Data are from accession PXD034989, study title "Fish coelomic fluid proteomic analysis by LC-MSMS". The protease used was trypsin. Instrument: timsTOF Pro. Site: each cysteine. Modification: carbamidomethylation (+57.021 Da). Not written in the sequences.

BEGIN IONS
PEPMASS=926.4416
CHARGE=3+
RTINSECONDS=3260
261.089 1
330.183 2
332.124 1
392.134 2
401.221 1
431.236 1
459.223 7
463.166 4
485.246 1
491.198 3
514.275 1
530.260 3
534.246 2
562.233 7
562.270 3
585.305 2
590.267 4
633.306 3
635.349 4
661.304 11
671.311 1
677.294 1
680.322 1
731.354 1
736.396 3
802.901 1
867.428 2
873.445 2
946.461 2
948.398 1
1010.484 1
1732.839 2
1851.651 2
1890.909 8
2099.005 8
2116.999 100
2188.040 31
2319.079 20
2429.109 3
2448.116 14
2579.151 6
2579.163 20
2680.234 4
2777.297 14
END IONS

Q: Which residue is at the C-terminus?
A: Arginine, written R.

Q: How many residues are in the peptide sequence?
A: It has 25 residues.

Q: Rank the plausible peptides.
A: VVMEMAPEGTQYASSSHVHTPLSYR
Certainty: 0.99
Could also be: nothing close

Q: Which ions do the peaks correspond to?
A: 635.349 -> y5, 736.396 -> y6, 802.901 -> y14²⁺, 1732.839 -> y15, 1890.909 -> y17, 1010.484 -> y18²⁺, 2116.999 -> y19, 2188.040 -> y20, 2319.079 -> y21, 2448.116 -> y22, 2579.163 -> y23, 330.183 -> b3, 459.223 -> b4, 590.267 -> b5, 661.304 -> b6, 2099.005 -> y19-H2O, 562.270 -> a5, 633.306 -> a6, 2777.297 -> precursor, 261.089 -> internal ME, 463.166 -> internal MEMA, 491.198 -> internal VMEM

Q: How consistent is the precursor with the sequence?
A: Theory gives m/z 926.4389; the error is then +2.9 ppm.